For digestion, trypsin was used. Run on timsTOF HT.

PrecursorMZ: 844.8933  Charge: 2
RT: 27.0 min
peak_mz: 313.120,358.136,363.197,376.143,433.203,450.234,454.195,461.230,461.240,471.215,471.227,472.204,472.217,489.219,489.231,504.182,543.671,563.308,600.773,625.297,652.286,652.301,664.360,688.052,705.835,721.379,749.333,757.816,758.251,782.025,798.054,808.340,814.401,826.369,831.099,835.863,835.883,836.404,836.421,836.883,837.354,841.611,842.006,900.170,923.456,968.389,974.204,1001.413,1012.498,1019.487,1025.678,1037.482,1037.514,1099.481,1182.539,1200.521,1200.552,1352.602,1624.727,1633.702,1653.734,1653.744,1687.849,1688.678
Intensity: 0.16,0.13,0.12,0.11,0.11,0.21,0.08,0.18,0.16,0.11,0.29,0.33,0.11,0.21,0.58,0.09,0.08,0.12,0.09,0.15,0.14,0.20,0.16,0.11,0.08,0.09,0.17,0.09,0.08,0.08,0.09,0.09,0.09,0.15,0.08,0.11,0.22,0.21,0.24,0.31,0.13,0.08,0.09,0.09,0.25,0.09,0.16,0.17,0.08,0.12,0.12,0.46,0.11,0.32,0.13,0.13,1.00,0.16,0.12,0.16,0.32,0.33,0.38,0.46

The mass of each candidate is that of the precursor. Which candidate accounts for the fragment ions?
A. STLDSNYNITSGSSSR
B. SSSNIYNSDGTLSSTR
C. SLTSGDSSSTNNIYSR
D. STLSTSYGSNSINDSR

Candidate B. Matched b and y ions stand at 0 for A, 13 for B, 0 for C and 0 for D.

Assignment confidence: 99%
Fragment matches: 358.136 (b4-H2O) | 363.197 (y3) | 376.143 (b4) | 433.203 (y4-NH3) | 450.234 (y4) | 461.230 (a5) | 471.215 (b5-H2O) | 472.204 (b5-NH3) | 489.231 (b5) | 563.308 (y5) | 600.773 (y11 2+) | 652.286 (b6) | 664.360 (y6) | 705.835 (y13-NH3 2+) | 721.379 (y7) | 749.333 (y14-NH3 2+) | 835.883 (prec-H2O 2+) | 836.404 (y8) | 968.389 (b9) | 1019.487 (y10-H2O) | 1037.482 (y10) | 1182.539 (y11-H2O) | 1200.552 (y11)